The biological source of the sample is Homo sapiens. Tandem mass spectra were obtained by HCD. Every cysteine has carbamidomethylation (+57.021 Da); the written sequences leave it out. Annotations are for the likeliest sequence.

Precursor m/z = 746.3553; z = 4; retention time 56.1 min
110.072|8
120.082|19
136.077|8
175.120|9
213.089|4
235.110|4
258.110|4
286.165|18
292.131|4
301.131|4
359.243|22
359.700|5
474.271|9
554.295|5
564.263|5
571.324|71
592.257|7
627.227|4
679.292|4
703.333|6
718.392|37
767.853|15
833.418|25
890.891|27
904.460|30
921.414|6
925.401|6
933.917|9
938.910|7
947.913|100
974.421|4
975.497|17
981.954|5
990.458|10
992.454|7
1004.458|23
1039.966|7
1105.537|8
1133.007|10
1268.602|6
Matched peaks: 175.120 is y1+, 359.243 is y3+, 474.271 is y4+, 571.324 is y5+, 286.165 is y5++, 718.392 is y6+, 359.700 is y6++, 833.418 is y7+, 904.460 is y8+, 975.497 is y9+, 292.131 is b3+, 592.257 is b5+, 679.292 is b6+, 921.414 is b8+, 992.454 is b9+, 1105.537 is b10+, 1268.602 is b11+, 703.333 is b12++, 767.853 is b13++, 890.891 is b15++, 947.913 is b16++, 1004.458 is b17++, 1039.966 is b18++, 1133.007 is b20++, 554.295 is y5-NH3+, 938.910 is b16-H2O++, 564.263 is a5+, 213.089 is internal-PD, 235.110 is internal-AY, 258.110 is internal-AAD, 301.131 is internal-YH, 110.072 is immonium H, 120.082 is immonium F, 136.077 is immonium Y
ID: YGAYHSLEAIYHEMDNIAADFPDLAR 99%
Formula: C134H192N34O42S
Calculated monoisotopic mass: 2981.3654 Da
Bond coverage: 19 of 25
Species: Homo sapiens
Observed mass: 2981.392 Da
Residues whose order the peaks leave open: Y1-A3, Y4-H5, L7-E8, M14-D15, L24-A25